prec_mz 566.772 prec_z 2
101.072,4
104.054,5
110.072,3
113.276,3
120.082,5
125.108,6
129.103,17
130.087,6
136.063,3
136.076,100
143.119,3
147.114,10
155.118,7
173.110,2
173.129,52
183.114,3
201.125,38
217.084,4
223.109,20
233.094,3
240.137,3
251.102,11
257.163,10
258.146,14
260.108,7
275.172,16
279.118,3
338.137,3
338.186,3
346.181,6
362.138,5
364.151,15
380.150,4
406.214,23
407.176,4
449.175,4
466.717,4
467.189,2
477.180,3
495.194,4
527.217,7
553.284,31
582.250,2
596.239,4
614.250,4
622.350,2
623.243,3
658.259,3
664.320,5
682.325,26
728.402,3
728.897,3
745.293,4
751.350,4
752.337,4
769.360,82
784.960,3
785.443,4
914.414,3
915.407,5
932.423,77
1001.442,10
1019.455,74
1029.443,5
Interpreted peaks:
  147.114 y1 +K
  275.172 y2 +Q
  406.214 y3 +M
  553.284 y4 +F
  682.325 y5 +E
  769.360 y6 +S
  932.423 y7 +Y
  466.717 y7++
  1019.455 y8 +S
  201.125 b2 +LS
  129.103 y1-H2O
  130.087 y1-NH3
  257.163 y2-H2O
  258.146 y2-NH3
  664.320 y5-H2O
  751.350 y6-H2O
  752.337 y6-NH3
  914.414 y7-H2O
  1001.442 y8-H2O
  183.114 b2-H2O
  346.181 b3-H2O
  173.129 a2
  217.084 SE internal
  223.109 SY-CO internal
  233.094 SY-H2O internal
  251.102 SY internal
  260.108 MQ internal
  279.118 FM internal
  338.137 SYS internal
  362.138 YSE-H2O internal
  364.151 SEF internal
  380.150 YSE internal
  407.176 FMQ internal
  495.194 SEFM internal
  527.217 YSEF internal
  101.072 immonium Q
  104.054 immonium M
  120.082 immonium F
  136.076 immonium Y
Call: LSYSEFMQK
How sure: 99%
PTMs: none
Monoisotopic mass: 1131.5270 Da
Share of listed intensity explained: 89%
Bond coverage: 8 of 8
Order not shown by the fragments: none

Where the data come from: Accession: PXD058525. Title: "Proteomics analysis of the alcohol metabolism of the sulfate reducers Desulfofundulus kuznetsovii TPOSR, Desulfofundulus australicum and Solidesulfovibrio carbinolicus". Sample conditions: material: cells; genotype: wild type; treatment: electron donor: methanol; dose: 20 mM; medium: sulfate basal medium with cobalt and vitamin B12; time: mid-exponential phase. Digest: trypsin. How were the spectra acquired? On Orbitrap Exploris 480, using HCD.